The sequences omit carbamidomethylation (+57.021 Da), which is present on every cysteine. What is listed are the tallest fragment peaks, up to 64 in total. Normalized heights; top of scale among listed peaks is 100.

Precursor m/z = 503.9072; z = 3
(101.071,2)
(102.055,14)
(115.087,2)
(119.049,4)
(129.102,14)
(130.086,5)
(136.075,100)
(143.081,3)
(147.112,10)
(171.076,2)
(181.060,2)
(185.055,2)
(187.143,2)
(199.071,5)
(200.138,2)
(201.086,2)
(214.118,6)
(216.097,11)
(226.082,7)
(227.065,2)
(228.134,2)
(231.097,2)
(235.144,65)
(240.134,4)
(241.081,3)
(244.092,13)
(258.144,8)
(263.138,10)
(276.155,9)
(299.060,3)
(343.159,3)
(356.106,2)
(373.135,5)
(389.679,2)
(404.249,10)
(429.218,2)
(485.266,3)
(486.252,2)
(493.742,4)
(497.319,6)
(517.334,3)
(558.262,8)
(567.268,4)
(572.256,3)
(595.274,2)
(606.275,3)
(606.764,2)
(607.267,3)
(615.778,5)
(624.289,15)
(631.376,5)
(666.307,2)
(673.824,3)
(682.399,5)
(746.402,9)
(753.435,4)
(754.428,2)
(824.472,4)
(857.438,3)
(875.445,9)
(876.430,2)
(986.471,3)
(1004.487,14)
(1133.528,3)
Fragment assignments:
147.112 y1
276.155 y2
404.249 y3
517.334 y4
631.376 y5
746.402 y6
875.445 y7
1004.487 y8
1133.528 y9
567.268 y9++
624.289 y10++
673.824 y11++
263.138 b2
129.102 y1-H2O
130.086 y1-NH3
258.144 y2-H2O
857.438 y7-H2O
429.218 y7-H2O++
986.471 y8-H2O
493.742 y8-H2O++
558.262 y9-H2O++
615.778 y10-NH3++
235.144 a2
200.138 internal NI-CO
214.118 internal VN
216.097 internal NE-CO
226.082 internal NE-H2O
228.134 internal NI
244.092 internal NE
343.159 internal VNE
373.135 internal NEE
102.055 immonium E
136.075 immonium Y
Top candidate: YVNEEEDNIKEK [very high, 99%]
Mods: none | Theoretical neutral mass: 1508.6995 Da | Intensity explained: 81% | Backbone bonds with an ion: 11 of 11 | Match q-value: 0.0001 | From protein: STAS domain-containing protein (AXG93_3791s1000, A0A176WQT0) | Location: 570-581 | Organism: Marchantia polymorpha | Measured neutral mass: 1508.700 Da | Stretches of unproven order: none

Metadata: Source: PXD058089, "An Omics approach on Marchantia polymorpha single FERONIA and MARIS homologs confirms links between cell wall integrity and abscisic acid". Species sampled: Marchantia polymorpha. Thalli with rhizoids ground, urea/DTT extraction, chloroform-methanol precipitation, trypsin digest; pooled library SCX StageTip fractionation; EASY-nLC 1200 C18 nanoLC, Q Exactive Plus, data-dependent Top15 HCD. Recorded for this sample: run type: fraction series; material: thallus with rhizoids; pooled conditions: Tak-1, Tak-2, Mpfer-1, Mpmri-1; extract: strong cation exchange fractionation; fraction: SCX fraction 5. Digested with trypsin. Mass spectrometer: Q Exactive Plus. Fragmentation method: HCD.